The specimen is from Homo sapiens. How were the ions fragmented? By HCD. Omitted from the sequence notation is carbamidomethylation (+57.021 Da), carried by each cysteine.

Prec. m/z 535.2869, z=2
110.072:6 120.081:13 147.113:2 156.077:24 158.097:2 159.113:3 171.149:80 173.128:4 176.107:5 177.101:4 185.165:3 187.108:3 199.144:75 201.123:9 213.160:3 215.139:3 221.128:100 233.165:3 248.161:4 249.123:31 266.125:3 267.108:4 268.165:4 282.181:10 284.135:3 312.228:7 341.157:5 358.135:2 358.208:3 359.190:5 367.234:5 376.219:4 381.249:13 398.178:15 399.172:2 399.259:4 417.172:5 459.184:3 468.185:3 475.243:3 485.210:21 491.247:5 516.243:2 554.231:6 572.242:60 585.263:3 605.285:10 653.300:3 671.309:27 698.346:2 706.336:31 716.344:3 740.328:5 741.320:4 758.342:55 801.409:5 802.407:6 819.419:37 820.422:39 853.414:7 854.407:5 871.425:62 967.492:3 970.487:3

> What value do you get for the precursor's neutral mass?
Taking the proton mass 1.00728 off the m/z and then multiplying by 2 gives 1068.559 Da.

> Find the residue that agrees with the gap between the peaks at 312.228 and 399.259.
The observed gap, 87.031, agrees with the residue mass of serine (S), 87.032.

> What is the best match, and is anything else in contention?
VVLSVSSGGQH
How sure: 99%

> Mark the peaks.
immonium H 110.072; y1 156.077; internal SV-28 159.113; a2 171.149; internal LS-28 173.128; internal VL-28 185.165; internal SV 187.108; b2 199.144; internal LS 201.123; internal VL 213.160; y2-18 266.125; y2-17 267.108; y2 284.135; b3 312.228; y3 341.157; b4-18 381.249; y4 398.178; b4 399.259; y5-17 468.185; y5 485.210; y6-18 554.231; y6 572.242; y7-18 653.300; y7 671.309; y8-18 740.328; y8-17 741.320; y8 758.342; y9-18 853.414; y9-17 854.407; y9 871.425; y10 970.487

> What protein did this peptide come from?
Regulator of chromosome condensation (RCC1, P18754), residues 400 to 410.

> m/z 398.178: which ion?
That's y4 at m/z 398.178, in other words the last 4 residues (GGQH), charge 1+.